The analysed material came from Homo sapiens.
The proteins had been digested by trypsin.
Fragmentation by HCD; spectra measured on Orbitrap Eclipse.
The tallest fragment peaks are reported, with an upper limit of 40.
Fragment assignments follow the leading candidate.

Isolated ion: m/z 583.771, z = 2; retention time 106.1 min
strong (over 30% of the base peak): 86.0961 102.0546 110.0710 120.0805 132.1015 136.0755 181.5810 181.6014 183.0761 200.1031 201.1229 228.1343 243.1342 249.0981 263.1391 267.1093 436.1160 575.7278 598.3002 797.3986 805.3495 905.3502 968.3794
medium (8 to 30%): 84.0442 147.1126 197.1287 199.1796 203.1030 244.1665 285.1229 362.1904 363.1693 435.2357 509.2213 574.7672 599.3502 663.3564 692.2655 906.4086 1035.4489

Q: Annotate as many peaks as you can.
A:
y1 +L: 132.1015
y3 +TE: 362.1904
b2 +EH: 267.1093
b5 +YDF: 692.2655
b6 +L: 805.3495
b7 +T: 906.4086
b8 +E: 1035.4489
y2-H2O: 243.1342
b2-H2O: 249.0981
b8-H2O++: 509.2213
a1: 102.0546
precursor-H2O++: 574.7672
Imm-E-H2O: 84.0442
Imm-L/I: 86.0961
Imm-H: 110.0710
Imm-F: 120.0805
Imm-Y: 136.0755

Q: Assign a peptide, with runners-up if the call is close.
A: EHYDFLTEL
P(correct): 0.95

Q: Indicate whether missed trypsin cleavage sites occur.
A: Missed cleavages: none.

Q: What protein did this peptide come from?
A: Metalloreductase STEAP4 (STEAP4, Q687X5), residues 84 to 92.